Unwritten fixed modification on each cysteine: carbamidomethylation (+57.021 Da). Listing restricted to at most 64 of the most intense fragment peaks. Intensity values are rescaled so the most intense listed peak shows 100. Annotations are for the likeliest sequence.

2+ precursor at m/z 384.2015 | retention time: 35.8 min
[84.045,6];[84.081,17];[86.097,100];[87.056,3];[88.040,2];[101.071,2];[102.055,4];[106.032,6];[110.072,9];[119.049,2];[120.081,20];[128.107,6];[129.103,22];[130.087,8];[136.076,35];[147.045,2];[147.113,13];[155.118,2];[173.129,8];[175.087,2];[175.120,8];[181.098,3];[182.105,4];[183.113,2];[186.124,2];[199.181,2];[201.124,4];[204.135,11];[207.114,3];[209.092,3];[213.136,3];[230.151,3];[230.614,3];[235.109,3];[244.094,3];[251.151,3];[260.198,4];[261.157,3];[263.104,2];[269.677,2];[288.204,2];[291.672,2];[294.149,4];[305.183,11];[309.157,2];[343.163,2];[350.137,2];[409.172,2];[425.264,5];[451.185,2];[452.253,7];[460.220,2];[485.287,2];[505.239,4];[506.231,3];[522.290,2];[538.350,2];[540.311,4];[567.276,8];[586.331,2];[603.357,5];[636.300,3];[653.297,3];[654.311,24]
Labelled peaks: 86.097 immonium L/I | 654.311 y6 | 129.103 y1-18 | 120.081 immonium F | 84.081 immonium K-17 | 147.113 y1 | 204.135 y2 | 305.183 y3 | 567.276 y5 | 173.129 a2 | 130.087 y1-17 | 452.253 y4 | 201.124 b2 | 636.300 y6-18 | 235.109 int DF-28 | 186.124 y2-18 | 350.137 int SDF | 88.040 immonium D | 183.113 b2-18 | 263.104 int DF | 451.185 int SDFT
Candidate peptides:
#1 LSDFTGK, 99%
Molecular formula: C34H54N8O12; Calculated mass: 766.3861 Da; Precursor mass error: +3.0 ppm; Explained intensity: 61%; Protein's organism: Bombyx mori; Neutral mass: 766.388 Da

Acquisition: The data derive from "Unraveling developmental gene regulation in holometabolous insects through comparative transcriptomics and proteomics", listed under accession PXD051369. Sampled organism(s): Bombyx mori. Cryo-milled whole animals lysed in LDS/DTT, short NuPAGE gel run, in-gel trypsin digestion, C18 StageTips; 50 cm C18 nanoLC, Orbitrap Exploris 480, positive mode, top-20 DDA; MaxQuant LFQ. The sample: material: whole animal; time: pupa, day 3 post-pupation; stage: pupa. Enzyme: trypsin. MS instrument: Orbitrap Exploris 480 | fragmentation: HCD.